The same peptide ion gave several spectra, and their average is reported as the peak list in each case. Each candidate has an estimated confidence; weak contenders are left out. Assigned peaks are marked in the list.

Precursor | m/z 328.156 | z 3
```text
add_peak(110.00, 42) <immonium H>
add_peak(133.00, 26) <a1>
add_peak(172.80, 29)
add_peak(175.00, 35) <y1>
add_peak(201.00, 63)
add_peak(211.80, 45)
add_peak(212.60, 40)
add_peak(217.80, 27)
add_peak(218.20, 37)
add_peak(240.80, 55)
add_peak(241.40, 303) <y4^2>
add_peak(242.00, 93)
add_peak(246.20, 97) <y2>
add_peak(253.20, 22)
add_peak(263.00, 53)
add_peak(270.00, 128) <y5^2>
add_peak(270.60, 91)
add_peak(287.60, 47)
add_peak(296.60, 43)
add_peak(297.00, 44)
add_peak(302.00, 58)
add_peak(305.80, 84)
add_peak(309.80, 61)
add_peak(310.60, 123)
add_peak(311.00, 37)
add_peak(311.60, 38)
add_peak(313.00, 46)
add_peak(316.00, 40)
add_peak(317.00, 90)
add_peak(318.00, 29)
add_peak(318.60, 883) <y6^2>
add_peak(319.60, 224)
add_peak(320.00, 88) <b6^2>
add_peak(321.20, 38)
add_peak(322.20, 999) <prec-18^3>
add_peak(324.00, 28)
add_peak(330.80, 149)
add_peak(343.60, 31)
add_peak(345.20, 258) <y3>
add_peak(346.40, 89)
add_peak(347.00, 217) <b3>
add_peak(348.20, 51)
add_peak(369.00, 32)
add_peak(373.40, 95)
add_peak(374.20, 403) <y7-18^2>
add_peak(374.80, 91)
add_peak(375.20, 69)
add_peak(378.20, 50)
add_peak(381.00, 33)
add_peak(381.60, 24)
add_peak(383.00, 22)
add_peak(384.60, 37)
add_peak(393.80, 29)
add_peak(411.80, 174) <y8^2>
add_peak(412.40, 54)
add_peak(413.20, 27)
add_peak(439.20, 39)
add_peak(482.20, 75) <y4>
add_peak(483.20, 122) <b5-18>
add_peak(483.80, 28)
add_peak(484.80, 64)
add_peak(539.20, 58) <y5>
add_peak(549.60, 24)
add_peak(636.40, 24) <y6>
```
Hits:
* C[+57.0215]GEPGHVAR [99%]
Mods: carbamidomethylation on C1; Elemental formula: C39H63N15O13S; Monoisotopic mass: 981.4450 Da

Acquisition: Source organism: Danio rerio. Spectra were acquired by CID fragmentation. Fragment tolerance: 0.5 m/z.